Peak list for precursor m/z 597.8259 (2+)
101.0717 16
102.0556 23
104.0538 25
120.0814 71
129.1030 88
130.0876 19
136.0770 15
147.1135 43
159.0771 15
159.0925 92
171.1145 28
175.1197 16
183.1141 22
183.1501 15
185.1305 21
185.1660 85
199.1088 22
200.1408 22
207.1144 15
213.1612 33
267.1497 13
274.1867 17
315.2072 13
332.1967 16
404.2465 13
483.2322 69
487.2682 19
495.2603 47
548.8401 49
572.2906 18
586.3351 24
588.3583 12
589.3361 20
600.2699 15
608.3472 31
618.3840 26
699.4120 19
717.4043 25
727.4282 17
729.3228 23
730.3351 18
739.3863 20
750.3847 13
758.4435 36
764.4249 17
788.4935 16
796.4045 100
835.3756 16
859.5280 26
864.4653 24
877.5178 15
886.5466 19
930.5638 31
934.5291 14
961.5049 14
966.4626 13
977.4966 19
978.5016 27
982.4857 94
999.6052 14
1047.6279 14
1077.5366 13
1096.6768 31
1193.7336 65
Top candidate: VLWGMIYQGK (99%)
Mods: none | Monoisotopic mass: 1193.6267 Da | Matched intensity: 43% | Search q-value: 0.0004 | Protein match: ABC transporter periplasmic binding domain protein (DEACI_4055, A0A8S0WIB7) | Residues: 240-249 | Organism: Acididesulfobacillus acetoxydans
Ions assigned: 101.0717 is Imm-Q, 104.0538 is Imm-M, 129.1030 is y1-H2O, 130.0876 is y1-NH3, 136.0770 is Imm-Y, 147.1135 is y1, 159.0925 is Imm-W, 185.1660 is a2, 213.1612 is b2, 332.1967 is y3, 483.2322 is y8-NH3(2+), 495.2603 is y4, 608.3472 is y5, 739.3863 is y6, 796.4045 is y7, 982.4857 is y8
Likely co-fragmented peptide: QVAEGDFLAAAVTLKEK (3+), giving 600.2699 is b6, 618.3840 is y5, 788.4935 is y7, 859.5280 is y8, 930.5638 is y9

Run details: Material from Acididesulfobacillus acetoxydans was analysed. Sample details: strain: DSM 29876; material: cells; medium: anoxic basal medium with glycerol and yeast extract; time: mid-exponential phase; treatment: nitrate as electron acceptor (20 mM nitrate). Digested with trypsin. Fragmentation: HCD; instrument: Orbitrap Exploris 480.